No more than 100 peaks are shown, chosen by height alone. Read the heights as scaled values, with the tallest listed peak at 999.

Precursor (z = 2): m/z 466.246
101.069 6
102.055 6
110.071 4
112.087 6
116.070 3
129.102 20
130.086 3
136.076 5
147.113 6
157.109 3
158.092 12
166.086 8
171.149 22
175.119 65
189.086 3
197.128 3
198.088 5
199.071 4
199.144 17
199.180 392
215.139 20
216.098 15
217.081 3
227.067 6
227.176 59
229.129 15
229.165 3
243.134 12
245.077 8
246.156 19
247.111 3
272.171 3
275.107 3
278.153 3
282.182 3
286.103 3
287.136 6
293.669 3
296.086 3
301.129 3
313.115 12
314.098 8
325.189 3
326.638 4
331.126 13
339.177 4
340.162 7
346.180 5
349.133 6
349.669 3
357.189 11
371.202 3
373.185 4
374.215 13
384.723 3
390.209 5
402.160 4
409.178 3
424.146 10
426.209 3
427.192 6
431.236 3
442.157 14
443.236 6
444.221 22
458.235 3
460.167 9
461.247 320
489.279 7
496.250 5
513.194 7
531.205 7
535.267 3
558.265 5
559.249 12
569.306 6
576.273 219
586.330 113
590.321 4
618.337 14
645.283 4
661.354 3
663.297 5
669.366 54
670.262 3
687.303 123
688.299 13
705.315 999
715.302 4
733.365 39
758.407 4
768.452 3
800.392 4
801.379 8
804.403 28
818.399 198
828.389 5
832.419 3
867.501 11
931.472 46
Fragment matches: 175.119 = y1 +R, 246.156 = y2 +A, 374.215 = y3 +Q, 461.247 = y4 +S, 576.273 = y5 +D, 705.315 = y6 +E, 818.399 = y7 +I, 227.176 = b2 +LI, 157.109 = y1-H2O, 158.092 = y1-NH3, 229.129 = y2-NH3, 357.189 = y3-NH3, 443.236 = y4-H2O, 444.221 = y4-NH3, 558.265 = y5-H2O, 559.249 = y5-NH3, 687.303 = y6-H2O, 800.392 = y7-H2O, 801.379 = y7-NH3, 199.180 = a2, 198.088 = internal SQ-H2O, 215.139 = internal IE-CO, 216.098 = internal SQ, 217.081 = internal ED-CO, 227.067 = internal ED-H2O, 243.134 = internal IE, 245.077 = internal ED, 287.136 = internal SQA, 313.115 = internal DSQ-H2O, 331.126 = internal DSQ, 402.160 = internal DSQA, 460.167 = internal EDSQ, 102.055 = immonium E, 112.087 = immonium R-NH3
Ranked matches: {"LIEDSQAR": 0.99}
Mods: none
Formula: C38H66N12O15
Theoretical neutral mass: 930.4771 Da
Explained intensity: 81%
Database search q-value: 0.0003
Order taken from the database: none
Probable second peptide in the scan: VVM[Oxidation]PVQSR (2+, m/z 466.25): 199.144 = b2, 346.180 = b3, 390.209 = y3, 489.279 = y4, 586.330 = y5, 733.365 = y6

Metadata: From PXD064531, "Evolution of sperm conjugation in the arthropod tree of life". Sample conditions: organism: Cuerna striata; material: spermatostyles (pooled from several males); extract: SDS-PAGE gel slice, in-gel tryptic digest; fraction: gel slice 4. Proteins were cut into peptides with trypsin. Run on Orbitrap Fusion Lumos.